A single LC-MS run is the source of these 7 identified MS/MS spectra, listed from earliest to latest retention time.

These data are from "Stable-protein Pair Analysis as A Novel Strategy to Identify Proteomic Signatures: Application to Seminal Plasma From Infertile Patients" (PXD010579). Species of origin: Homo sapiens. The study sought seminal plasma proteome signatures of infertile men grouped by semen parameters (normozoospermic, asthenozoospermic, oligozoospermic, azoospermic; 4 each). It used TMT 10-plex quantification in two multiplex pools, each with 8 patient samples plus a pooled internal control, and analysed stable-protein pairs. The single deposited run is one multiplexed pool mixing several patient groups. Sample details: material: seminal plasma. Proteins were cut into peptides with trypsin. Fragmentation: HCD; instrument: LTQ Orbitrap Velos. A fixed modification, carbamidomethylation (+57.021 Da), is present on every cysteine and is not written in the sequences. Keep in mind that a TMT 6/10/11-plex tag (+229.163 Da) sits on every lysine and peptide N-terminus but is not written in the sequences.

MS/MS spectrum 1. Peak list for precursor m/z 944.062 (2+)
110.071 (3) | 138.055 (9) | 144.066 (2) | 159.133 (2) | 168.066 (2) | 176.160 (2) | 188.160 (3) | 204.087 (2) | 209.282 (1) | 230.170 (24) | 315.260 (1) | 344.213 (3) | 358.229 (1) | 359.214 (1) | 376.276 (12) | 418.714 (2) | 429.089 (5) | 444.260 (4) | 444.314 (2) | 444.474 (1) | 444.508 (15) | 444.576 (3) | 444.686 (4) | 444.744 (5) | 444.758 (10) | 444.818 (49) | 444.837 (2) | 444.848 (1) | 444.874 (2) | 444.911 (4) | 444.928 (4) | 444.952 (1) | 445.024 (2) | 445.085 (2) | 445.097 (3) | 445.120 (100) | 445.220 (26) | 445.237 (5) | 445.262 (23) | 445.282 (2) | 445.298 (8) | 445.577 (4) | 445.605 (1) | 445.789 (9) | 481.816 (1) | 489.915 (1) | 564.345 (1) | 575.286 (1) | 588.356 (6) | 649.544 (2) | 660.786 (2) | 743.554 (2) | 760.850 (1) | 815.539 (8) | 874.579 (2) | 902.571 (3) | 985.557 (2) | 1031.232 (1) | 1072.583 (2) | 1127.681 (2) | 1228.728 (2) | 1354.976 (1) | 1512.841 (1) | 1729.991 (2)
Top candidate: LKDSPQTAPDK (good, 90%)
Share of listed intensity explained: 16%
Marked peaks: 230.170 (intact tag) | 315.260 (a(1)) | 376.276 (y(1)) | 564.345 (b(6)^2) | 588.356 (y(3)) | 815.539 (b(3)) | 874.579 (a(4)) | 902.571 (b(4)) | 985.557 (y(7)) | 1072.583 (y(8)) | 1127.681 (b(6)) | 1228.728 (b(7))

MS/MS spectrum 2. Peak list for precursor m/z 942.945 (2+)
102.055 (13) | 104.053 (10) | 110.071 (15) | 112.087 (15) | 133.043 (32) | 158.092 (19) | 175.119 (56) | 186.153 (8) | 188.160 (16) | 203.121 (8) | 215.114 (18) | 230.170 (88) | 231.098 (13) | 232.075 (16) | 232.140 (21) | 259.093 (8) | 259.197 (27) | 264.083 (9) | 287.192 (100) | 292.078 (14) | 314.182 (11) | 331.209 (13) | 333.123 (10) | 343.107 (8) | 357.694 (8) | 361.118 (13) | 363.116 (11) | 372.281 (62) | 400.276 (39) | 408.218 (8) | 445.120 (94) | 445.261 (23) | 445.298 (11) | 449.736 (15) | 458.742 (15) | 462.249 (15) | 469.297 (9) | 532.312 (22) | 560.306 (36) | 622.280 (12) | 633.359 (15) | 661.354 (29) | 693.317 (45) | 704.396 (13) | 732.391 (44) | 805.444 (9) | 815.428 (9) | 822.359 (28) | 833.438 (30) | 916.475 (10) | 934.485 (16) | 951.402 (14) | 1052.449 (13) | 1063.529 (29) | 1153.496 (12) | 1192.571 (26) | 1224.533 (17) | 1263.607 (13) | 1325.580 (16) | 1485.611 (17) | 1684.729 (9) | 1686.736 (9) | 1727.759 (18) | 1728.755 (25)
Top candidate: GICTATTEEACMVGR (firm, 99%)
Share of listed intensity explained: 79%
Marked peaks: 102.055 (immonium E) | 104.053 (immonium M) | 112.087 (immonium R-17) | 133.043 (immonium C(cam)) | 158.092 (y(1)-17) | 175.119 (y(1)) | 215.114 (y(2)-17) | 230.170 (intact tag) | 231.098 (internal TE) | 232.075 (internal AC) | 232.140 (y(2)) | 259.093 (internal EE) | 259.197 (a(1)) | 264.083 (internal CM-28) | 287.192 (b(1)) | 292.078 (internal CM) | 314.182 (y(3)-17) | 331.209 (y(3)) | 333.123 (internal CTA) | 343.107 (internal EAC-18) | 361.118 (internal EAC) | 363.116 (internal ACM) | 372.281 (a(2)) | 400.276 (b(2)) | 462.249 (y(4)) | 532.312 (a(3)) | 560.306 (b(3)) | 622.280 (y(5)) | 633.359 (a(4)) | 661.354 (b(4)) | 693.317 (y(6)) | 704.396 (a(5)) | 732.391 (b(5)) | 805.444 (a(6)) | 815.428 (b(6)-18) | 822.359 (y(7)) | 833.438 (b(6)) | 916.475 (b(7)-18) | 934.485 (b(7)) | 951.402 (y(8)) | 1052.449 (y(9)) | 1063.529 (b(8)) | 1153.496 (y(10)) | 1192.571 (b(9)) | 1224.533 (y(11)) | 1263.607 (b(10)) | 1325.580 (y(12)) | 1485.611 (y(13))

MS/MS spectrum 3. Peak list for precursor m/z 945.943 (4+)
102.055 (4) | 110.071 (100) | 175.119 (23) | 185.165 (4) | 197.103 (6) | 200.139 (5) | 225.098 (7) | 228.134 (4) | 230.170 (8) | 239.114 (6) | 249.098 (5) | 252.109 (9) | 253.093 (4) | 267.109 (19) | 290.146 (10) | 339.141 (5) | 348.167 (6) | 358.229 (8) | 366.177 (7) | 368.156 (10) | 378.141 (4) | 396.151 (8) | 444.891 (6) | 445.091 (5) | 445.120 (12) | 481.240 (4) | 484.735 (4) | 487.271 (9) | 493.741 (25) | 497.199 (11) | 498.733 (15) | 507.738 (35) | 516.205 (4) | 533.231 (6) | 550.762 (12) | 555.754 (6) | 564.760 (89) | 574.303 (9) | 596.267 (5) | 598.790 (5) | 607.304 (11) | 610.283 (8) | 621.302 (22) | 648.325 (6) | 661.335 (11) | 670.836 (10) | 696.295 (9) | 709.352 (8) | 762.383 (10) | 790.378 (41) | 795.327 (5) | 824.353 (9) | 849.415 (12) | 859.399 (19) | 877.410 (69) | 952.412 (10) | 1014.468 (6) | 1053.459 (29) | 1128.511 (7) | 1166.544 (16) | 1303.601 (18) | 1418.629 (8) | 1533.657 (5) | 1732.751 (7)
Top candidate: QESSESHNIVITEHEVAQDDHLTQQYNEDR (firm, 99%)
Share of listed intensity explained: 87%
Marked peaks: 102.055 (immonium E) | 110.071 (immonium H) | 175.119 (y(1)) | 197.103 (internal SH-28) | 200.139 (internal NI-28) | 225.098 (internal SH) | 228.134 (internal NI) | 230.170 (intact tag) | 239.114 (internal EH-28) | 249.098 (internal EH-18) | 252.109 (internal HN) | 253.093 (internal DH) | 267.109 (internal EH) | 290.146 (y(2)) | 339.141 (internal SHN) | 348.167 (internal HEV-18) | 358.229 (b(1)) | 366.177 (internal HEV) | 368.156 (internal TEH) | 378.141 (internal EHE-18) | 396.151 (internal EHE) | 481.240 (internal ITEH) | 487.271 (b(2)) | 497.199 (internal TEHE) | 498.733 (b(7)-18^2) | 507.738 (b(7)^2) | 516.205 (y(4)-17) | 533.231 (y(4)) | 555.754 (b(8)-18^2) | 564.760 (b(8)^2) | 574.303 (b(3)) | 621.302 (b(9)^2) | 661.335 (b(4)) | 670.836 (b(10)^2) | 696.295 (y(5)) | 762.383 (a(5)) | 790.378 (b(5)) | 824.353 (y(6)) | 849.415 (a(6)) | 859.399 (b(6)-18) | 877.410 (b(6)) | 952.412 (y(7)) | 1014.468 (b(7)) | 1053.459 (y(8)) | 1128.511 (b(8)) | 1166.544 (y(9)) | 1303.601 (y(10)) | 1418.629 (y(11)) | 1533.657 (y(12)) | 1732.751 (y(14))

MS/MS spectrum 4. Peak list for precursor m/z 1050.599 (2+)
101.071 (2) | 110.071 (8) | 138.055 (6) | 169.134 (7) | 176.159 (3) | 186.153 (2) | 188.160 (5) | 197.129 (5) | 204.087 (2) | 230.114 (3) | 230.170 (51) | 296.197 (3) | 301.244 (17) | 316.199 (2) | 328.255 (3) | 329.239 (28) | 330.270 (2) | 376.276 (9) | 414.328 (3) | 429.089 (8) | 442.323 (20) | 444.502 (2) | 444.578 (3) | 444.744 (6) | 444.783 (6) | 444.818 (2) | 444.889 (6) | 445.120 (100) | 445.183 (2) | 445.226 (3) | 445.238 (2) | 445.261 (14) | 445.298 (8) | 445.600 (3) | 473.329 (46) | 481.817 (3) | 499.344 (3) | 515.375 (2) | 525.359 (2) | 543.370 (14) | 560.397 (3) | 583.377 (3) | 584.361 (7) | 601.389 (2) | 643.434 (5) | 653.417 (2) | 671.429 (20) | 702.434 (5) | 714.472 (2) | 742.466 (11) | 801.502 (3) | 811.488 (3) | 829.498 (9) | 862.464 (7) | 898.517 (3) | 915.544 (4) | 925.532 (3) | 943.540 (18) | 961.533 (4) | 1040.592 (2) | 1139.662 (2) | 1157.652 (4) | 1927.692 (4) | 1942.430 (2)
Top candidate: VLTQASNPVVCTQPK (firm, 99%)
Share of listed intensity explained: 61%
Marked peaks: 101.071 (immonium Q) | 169.134 (internal PV-28) | 197.129 (internal PV) | 230.114 (internal TQ) | 230.170 (intact tag) | 296.197 (internal PVV) | 301.244 (a(1)) | 329.239 (b(1)) | 376.276 (y(1)) | 414.328 (a(2)) | 442.323 (b(2)) | 473.329 (y(2)) | 515.375 (a(3)) | 525.359 (b(3)-18) | 543.370 (b(3)) | 583.377 (y(3)-18) | 584.361 (y(3)-17) | 601.389 (y(3)) | 643.434 (a(4)) | 653.417 (b(4)-18) | 671.429 (b(4)) | 702.434 (y(4)) | 714.472 (a(5)) | 742.466 (b(5)) | 801.502 (a(6)) | 811.488 (b(6)-18) | 829.498 (b(6)) | 862.464 (y(5)) | 915.544 (a(7)) | 925.532 (b(7)-18) | 943.540 (b(7)) | 961.533 (y(6)) | 1040.592 (b(8)) | 1139.662 (b(9)) | 1157.652 (y(8))

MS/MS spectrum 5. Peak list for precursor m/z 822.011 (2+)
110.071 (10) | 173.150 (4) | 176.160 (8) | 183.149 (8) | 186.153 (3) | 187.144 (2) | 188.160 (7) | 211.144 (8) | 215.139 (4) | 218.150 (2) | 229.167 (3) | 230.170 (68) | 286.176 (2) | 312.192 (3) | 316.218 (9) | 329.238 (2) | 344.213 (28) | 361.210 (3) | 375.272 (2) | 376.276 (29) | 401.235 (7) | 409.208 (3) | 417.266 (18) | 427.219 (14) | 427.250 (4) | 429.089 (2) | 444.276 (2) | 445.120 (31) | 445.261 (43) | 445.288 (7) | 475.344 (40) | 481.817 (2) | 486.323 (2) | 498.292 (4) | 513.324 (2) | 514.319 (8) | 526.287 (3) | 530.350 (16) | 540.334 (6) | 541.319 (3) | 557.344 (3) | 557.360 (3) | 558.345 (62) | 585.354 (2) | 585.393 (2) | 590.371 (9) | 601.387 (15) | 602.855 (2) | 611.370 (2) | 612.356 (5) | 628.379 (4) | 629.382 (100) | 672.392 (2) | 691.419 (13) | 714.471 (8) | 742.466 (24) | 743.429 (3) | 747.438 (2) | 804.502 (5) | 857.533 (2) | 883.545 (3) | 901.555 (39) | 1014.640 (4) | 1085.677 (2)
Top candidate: NTLAIPLTDVK (firm, 99%)
Share of listed intensity explained: 81%
Marked peaks: 183.149 (internal IP-28) | 187.144 (internal TL-28) | 211.144 (internal IP) | 215.139 (internal TL) | 230.170 (intact tag) | 286.176 (internal TLA) | 312.192 (internal PLT) | 316.218 (a(1)) | 344.213 (b(1)) | 376.276 (y(1)) | 417.266 (a(2)) | 427.219 (internal PLTD) | 427.250 (b(2)-18) | 445.261 (b(2)) | 475.344 (y(2)) | 526.287 (internal PLTDV) | 530.350 (a(3)) | 540.334 (b(3)-18) | 541.319 (b(3)-17) | 558.345 (b(3)) | 590.371 (y(3)) | 601.387 (a(4)) | 611.370 (b(4)-18) | 612.356 (b(4)-17) | 629.382 (b(4)) | 691.419 (y(4)) | 714.471 (a(5)) | 742.466 (b(5)) | 804.502 (y(5)) | 883.545 (y(6)-18) | 901.555 (y(6)) | 1014.640 (y(7)) | 1085.677 (y(8))

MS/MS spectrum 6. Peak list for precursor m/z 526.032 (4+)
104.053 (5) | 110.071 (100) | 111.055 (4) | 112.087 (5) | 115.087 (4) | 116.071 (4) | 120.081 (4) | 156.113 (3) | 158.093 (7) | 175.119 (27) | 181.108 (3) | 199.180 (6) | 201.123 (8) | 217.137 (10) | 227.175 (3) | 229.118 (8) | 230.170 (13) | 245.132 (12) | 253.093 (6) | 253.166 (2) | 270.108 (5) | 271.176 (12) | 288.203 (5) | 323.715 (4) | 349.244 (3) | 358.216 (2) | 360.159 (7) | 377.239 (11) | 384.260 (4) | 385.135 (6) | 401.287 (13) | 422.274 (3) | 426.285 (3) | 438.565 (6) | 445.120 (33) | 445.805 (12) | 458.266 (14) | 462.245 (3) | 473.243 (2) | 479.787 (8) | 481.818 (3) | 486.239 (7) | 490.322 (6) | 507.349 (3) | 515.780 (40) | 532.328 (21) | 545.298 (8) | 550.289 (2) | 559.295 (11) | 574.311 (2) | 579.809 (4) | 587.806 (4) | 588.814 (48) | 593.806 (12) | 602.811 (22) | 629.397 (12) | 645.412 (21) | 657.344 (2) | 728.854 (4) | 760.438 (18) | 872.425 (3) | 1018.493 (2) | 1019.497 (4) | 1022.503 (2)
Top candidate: FLRPGDDSSHDLMLLR (firm, 99%)
Share of listed intensity explained: 72%
Marked peaks: 104.053 (immonium M) | 110.071 (immonium H) | 112.087 (immonium R-17) | 120.081 (immonium F) | 158.093 (y(1)-17) | 175.119 (y(1)) | 199.180 (internal LL-28) | 201.123 (internal DL-28) | 217.137 (internal LM-28) | 227.175 (internal LL) | 229.118 (internal DL) | 230.170 (intact tag) | 245.132 (internal LM) | 253.093 (internal HD) | 270.108 (internal PGD) | 271.176 (y(2)-17) | 288.203 (y(2)) | 323.715 (b(3)^2) | 349.244 (a(1)) | 358.216 (internal LML) | 360.159 (internal DLM) | 377.239 (b(1)) | 384.260 (y(3)-17) | 385.135 (internal PGDD) | 401.287 (y(3)) | 458.266 (b(6)^2) | 473.243 (internal DLML) | 486.239 (b(11)^3) | 490.322 (b(2)) | 515.780 (b(7)^2) | 532.328 (y(4)) | 550.289 (b(8)-18^2) | 559.295 (b(8)^2) | 602.811 (b(9)^2) | 629.397 (b(3)-17) | 645.412 (y(5)) | 728.854 (b(11)^2) | 760.438 (y(6))

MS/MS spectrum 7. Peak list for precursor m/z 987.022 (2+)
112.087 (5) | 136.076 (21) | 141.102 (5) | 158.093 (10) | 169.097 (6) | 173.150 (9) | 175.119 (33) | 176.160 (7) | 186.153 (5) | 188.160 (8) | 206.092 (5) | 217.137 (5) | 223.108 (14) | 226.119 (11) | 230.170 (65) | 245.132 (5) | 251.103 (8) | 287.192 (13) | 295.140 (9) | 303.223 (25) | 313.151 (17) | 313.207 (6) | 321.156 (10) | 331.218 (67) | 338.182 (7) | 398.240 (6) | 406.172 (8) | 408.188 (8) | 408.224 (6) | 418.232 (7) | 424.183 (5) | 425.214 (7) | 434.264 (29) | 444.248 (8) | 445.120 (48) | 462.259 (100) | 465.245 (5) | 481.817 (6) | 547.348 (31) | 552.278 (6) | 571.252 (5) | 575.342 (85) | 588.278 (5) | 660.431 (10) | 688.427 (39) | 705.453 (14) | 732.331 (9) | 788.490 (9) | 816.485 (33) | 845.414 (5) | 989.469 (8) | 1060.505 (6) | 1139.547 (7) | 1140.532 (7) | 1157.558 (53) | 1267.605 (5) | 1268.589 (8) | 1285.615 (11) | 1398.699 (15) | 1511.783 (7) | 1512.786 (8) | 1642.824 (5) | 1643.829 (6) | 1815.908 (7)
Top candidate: TMLLQPAGSLGSYSYR (firm, 99%)
Share of listed intensity explained: 83%
Marked peaks: 112.087 (immonium R-17) | 136.076 (immonium Y) | 141.102 (internal PA-28) | 158.093 (y(1)-17) | 169.097 (internal PA) | 175.119 (y(1)) | 217.137 (internal ML-28) | 223.108 (internal SY-28) | 226.119 (internal QP) | 230.170 (intact tag) | 245.132 (internal ML) | 251.103 (internal SY) | 303.223 (a(1)) | 313.151 (internal PAGS) | 321.156 (y(2)-17) | 331.218 (b(1)) | 338.182 (y(2)) | 408.188 (y(3)-17) | 425.214 (y(3)) | 434.264 (a(2)) | 444.248 (b(2)-18) | 462.259 (b(2)) | 547.348 (a(3)) | 571.252 (y(4)-17) | 575.342 (b(3)) | 588.278 (y(4)) | 660.431 (a(4)) | 688.427 (b(4)) | 732.331 (y(6)) | 788.490 (a(5)) | 816.485 (b(5)) | 845.414 (y(7)) | 989.469 (y(9)) | 1060.505 (y(10)) | 1139.547 (y(11)-18) | 1140.532 (y(11)-17) | 1157.558 (y(11)) | 1267.605 (y(12)-18) | 1268.589 (y(12)-17) | 1285.615 (y(12)) | 1398.699 (y(13)) | 1511.783 (y(14)) | 1512.786 (y(14) isotope) | 1642.824 (y(15)) | 1643.829 (y(15) isotope)